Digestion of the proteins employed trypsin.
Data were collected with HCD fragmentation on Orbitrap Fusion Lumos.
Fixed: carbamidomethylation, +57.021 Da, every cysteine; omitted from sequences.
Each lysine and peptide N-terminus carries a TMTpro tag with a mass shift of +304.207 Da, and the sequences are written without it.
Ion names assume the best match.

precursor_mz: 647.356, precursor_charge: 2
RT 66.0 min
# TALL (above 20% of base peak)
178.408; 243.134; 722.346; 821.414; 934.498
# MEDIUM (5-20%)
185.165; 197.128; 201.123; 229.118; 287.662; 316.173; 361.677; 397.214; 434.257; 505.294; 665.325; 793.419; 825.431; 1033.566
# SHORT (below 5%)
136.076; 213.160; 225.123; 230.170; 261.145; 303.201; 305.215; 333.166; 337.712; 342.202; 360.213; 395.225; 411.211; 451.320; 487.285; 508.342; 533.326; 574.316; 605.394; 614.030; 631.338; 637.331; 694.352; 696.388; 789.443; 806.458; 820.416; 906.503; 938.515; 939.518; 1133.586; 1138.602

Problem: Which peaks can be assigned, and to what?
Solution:
185.165	int(VI-CO)
201.123	int(VE-CO)
213.160	int(VI)
229.118	int(VE)
243.134	y(2)-H2O
261.145	y(2)
305.215	cleaved tag
342.202	y(3)-H2O
360.213	y(3)
434.257	b(1)
487.285	b(2)-H2O
505.294	b(2)
637.331	a(3)
665.325	b(3)
694.352	a(4)
722.346	b(4)
793.419	a(5)
821.414	b(5)
906.503	a(6)
934.498	b(6)
1033.566	b(7)

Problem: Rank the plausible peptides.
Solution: EACGVIVEL (0.99)

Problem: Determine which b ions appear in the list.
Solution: b1, b2, b3, b4, b5, b6 and b7.

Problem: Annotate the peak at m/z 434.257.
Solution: The peak at m/z 434.257 is b(1): the first residue (E), charge 1+.